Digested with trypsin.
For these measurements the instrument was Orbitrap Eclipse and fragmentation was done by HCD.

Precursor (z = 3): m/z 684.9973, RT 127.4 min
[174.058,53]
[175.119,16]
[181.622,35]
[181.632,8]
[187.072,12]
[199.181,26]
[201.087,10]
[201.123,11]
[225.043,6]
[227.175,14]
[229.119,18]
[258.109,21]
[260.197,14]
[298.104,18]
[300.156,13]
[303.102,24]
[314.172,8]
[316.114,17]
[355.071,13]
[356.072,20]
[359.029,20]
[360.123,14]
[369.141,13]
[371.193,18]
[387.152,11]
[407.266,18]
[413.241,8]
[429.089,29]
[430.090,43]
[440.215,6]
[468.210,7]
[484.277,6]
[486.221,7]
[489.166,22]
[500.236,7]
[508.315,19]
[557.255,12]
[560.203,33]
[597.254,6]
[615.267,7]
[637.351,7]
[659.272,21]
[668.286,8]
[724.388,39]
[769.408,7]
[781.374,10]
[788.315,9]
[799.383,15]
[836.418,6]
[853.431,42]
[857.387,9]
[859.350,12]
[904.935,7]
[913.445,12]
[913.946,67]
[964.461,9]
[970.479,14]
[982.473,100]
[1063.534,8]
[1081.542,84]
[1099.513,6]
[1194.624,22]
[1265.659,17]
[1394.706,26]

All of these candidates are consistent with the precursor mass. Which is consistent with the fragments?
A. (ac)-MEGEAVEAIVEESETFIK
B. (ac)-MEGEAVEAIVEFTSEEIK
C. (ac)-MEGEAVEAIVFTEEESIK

A
How many b and y ions match? 19 for A, 15 for B and 14 for C.

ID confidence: confident, 99%
Peaks accounted for: 174.06 b1; 187.07 EG internal; 201.09 EA internal; 201.12 VE-CO internal; 229.12 VE internal; 258.11 GEA internal; 260.20 y2; 298.10 EGE-H2O internal; 300.16 EAV internal; 303.10 b2; 314.17 EAI internal; 316.11 EGE internal; 360.12 b3; 371.19 AVEA internal; 387.15 EGEA internal; 407.27 y3; 413.24 VEAI internal; 489.17 b4; 508.32 y4; 560.20 b5; 637.35 y5; 659.27 b6; 724.39 y6; 788.32 b7; 853.43 y7; 859.35 b8; 964.46 y8-H2O; 982.47 y8; 1063.53 y9-H2O; 1081.54 y9; 1194.62 y10; 1265.66 y11; 1394.71 y12